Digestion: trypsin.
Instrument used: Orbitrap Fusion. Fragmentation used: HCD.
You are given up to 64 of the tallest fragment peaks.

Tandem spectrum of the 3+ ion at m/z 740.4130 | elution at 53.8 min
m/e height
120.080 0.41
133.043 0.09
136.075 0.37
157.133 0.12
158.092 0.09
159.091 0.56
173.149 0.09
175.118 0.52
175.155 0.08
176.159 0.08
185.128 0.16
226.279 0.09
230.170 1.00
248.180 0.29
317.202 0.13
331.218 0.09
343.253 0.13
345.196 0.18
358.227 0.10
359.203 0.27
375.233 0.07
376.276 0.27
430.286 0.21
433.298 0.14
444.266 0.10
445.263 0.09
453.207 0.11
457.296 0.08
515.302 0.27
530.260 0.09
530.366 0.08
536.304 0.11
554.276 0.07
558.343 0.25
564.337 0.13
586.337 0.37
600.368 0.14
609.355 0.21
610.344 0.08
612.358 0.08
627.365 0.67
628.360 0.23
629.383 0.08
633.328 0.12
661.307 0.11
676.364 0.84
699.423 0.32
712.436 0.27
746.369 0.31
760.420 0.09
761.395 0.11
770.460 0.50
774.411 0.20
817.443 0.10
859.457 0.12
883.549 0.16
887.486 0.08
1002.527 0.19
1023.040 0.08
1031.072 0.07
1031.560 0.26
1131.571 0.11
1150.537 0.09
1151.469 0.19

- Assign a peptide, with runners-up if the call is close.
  {"[+229.1629]-SLQSELDEINK[+229.1629]ELSR": "99%"}

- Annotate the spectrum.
  158.092 = y1-NH3; 175.118 = y1; 230.170 = intact tag; 317.202 = b1; 375.233 = y3; 430.286 = b2; 558.343 = b3; 609.355 = y8²⁺; 627.365 = b4-H2O; 774.411 = b5; 1002.527 = b7; 1131.571 = b8

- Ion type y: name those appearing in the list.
  y1, y3 and y8.